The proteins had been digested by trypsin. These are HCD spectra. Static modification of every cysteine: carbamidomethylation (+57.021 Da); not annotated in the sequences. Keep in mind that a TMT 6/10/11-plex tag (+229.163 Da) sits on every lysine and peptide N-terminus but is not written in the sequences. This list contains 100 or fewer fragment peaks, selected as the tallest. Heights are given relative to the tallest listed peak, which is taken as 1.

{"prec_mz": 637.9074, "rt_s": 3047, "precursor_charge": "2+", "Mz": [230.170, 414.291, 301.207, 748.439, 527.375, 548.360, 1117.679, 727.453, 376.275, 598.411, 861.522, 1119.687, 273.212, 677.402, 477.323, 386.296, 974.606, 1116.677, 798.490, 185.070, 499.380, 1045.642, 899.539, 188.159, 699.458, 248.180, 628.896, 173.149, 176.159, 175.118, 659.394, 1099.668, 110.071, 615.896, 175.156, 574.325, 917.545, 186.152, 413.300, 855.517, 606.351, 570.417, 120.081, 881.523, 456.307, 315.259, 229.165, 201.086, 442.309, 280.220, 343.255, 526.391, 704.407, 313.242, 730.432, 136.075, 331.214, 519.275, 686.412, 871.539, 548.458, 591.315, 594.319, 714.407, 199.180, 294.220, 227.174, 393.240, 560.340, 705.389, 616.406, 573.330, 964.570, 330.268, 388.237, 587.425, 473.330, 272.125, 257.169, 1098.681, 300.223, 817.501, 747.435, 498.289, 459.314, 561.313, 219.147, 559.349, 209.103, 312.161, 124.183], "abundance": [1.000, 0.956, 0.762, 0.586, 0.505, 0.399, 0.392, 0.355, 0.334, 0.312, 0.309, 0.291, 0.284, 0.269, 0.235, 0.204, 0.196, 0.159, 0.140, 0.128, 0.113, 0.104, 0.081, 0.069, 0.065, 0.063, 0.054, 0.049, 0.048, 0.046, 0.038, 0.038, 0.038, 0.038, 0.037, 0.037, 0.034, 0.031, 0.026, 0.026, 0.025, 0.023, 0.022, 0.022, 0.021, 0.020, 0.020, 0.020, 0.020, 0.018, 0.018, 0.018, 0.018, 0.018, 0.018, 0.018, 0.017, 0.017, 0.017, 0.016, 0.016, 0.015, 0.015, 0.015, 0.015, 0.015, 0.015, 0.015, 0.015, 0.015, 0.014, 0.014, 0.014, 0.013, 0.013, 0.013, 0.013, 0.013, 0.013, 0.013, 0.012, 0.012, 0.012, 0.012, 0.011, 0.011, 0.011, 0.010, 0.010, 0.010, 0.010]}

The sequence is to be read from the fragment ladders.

Neutral precursor mass: 1273.800 Da, from m/z 637.9074 at charge 2+.

y series, C-terminal end first, starting from the mass of water plus a proton (19.018):
y1 376.275: +357.257 = K(+229.16)
y2 477.323: +101.048 = T
y3 548.360: +71.037 = A
y4 677.402: +129.042 = E
y5 748.439: +71.037 = A
y6 861.522: +113.083 = L/I
y7 974.606: +113.084 = L/I
MH+ minus the last y ion: 300.20 = A with the terminal +229.16

b series, read from the N-terminus, starting from a proton (1.007):
b1 301.207: +300.200 = A with the terminal +229.16
b2 414.291: +113.084 = L/I
b3 527.375: +113.084 = L/I
b4 598.411: +71.036 = A
b5 727.453: +129.042 = E
b6 798.490: +71.037 = A
b7 899.539: +101.049 = T
Beyond the last b ion, up to the whole peptide (MH+, less water): 357.26 = K(+229.16)

Calculated mass 1273.801 Da; matched peptide ALIAEATK. The steps do not tell L from I, so the letters chosen there are not shown by the ladders.

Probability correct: 99%
Peak identities: tag ion = 230.17, b(2)+ = 414.29, b(1)+ = 301.21, y(5)+ = 748.44, b(3)+ = 527.38, y(3)+ = 548.36, b(5)+ = 727.45, y(1)+ = 376.28, b(4)+ = 598.41, y(6)+ = 861.52, a(1)+ = 273.21, y(4)+ = 677.40, y(2)+ = 477.32, a(2)+ = 386.30, y(7)+ = 974.61, b(6)+ = 798.49, a(3)+ = 499.38, b(7)+ = 899.54, a(5)+ = 699.46, prec-H2O++ = 628.90, y(4)-H2O+ = 659.39, a(4)+ = 570.42, b(7)-H2O+ = 881.52, AE internal = 201.09, y(5)-H2O+ = 730.43, a(7)+ = 871.54, LI-CO internal = 199.18, LI internal = 227.17, AEA internal = 272.13, y(2)-H2O+ = 459.31